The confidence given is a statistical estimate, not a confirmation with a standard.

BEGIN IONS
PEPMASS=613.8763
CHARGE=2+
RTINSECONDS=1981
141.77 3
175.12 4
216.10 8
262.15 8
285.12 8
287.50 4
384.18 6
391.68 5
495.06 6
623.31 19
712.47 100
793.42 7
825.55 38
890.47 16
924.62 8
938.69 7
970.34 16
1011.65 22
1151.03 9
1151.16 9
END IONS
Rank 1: TNSVIPLTLLR
Confidence: 0.99
Also possible: none in contention
Modified residues: none; Elemental formula: C55H99N15O16; Precursor error: -1.1 ppm; Bond coverage: 5 of 10; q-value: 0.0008; Taxon: Spironucleus salmonicida; Measured neutral mass: 1225.738 Da; Order taken from the database: T1-N2, P6-L10
Peak assignments: 712.47 (y(6)), 825.55 (y(7)), 1011.65 (y(9)), 216.10 (b(2)), 285.12 (b(3)-18), 924.62 (y(8)), 384.18 (b(4)-18), 175.12 (y(1))

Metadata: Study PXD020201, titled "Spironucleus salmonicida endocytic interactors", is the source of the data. Biological source: Spironucleus salmonicida. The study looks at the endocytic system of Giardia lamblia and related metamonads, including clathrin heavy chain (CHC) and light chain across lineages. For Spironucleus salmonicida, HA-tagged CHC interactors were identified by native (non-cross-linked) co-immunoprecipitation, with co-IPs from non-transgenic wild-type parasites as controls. The enzyme used for digestion was trypsin. MS instrument: Orbitrap Fusion Lumos.